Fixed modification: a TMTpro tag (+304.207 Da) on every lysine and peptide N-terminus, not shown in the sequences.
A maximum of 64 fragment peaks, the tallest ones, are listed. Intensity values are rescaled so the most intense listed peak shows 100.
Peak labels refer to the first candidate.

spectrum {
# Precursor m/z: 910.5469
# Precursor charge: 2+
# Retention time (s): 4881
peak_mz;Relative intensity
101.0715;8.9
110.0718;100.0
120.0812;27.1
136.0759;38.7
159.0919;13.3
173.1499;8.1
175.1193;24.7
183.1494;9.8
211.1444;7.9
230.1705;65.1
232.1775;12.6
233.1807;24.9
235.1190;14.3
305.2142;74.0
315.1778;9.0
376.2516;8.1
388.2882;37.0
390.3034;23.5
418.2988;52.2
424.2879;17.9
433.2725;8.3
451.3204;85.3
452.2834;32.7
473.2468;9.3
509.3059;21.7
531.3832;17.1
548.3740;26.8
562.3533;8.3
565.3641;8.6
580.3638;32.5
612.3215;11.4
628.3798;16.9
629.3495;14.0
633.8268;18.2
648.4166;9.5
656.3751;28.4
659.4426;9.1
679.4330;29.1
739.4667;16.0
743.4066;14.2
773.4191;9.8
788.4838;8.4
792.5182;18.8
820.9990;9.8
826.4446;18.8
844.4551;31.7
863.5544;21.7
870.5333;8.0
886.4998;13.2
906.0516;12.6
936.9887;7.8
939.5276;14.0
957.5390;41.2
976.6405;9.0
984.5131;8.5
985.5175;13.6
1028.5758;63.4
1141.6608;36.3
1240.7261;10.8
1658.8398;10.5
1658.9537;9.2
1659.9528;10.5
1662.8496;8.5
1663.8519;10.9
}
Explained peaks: [(451.3204, "y1 +K"), (580.3638, "y2 +E"), (679.4330, "y3 +V"), (792.5182, "y4 +L"), (863.5544, "y5 +A"), (976.6405, "y6 +L"), (452.2834, "b1 +F"), (509.3059, "b2 +G"), (656.3751, "b3 +F"), (743.4066, "b4 +S"), (844.4551, "b5 +T"), (957.5390, "b6 +L"), (1028.5758, "b7 +A"), (1141.6608, "b8 +L"), (1240.7261, "b9 +V"), (562.3533, "y2-H2O"), (826.4446, "b5-H2O"), (939.5276, "b6-H2O"), (424.2879, "a1"), (628.3798, "a3"), (120.0812, "F immonium"), (305.2142, "cleaved tag")]
Possible sequences:
#1 FGFSTLALVEK	almost certain, 99%
PTMs: only the fixed ones | Calculated monoisotopic mass: 1819.0741 Da | Mass error: +2.8 ppm | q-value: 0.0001 | Protein match: Target of rapamycin complex 2 subunit MAPKAP1 (Mapkap1, Q8BKH7) | Location: 257-267 | Species: Mus musculus | Measured neutral mass: 1819.079 Da

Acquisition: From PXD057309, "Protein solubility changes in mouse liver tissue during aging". The sample was taken from Mus musculus. Digestion was done with trypsin. Run on Orbitrap Exploris 480, fragmented with HCD.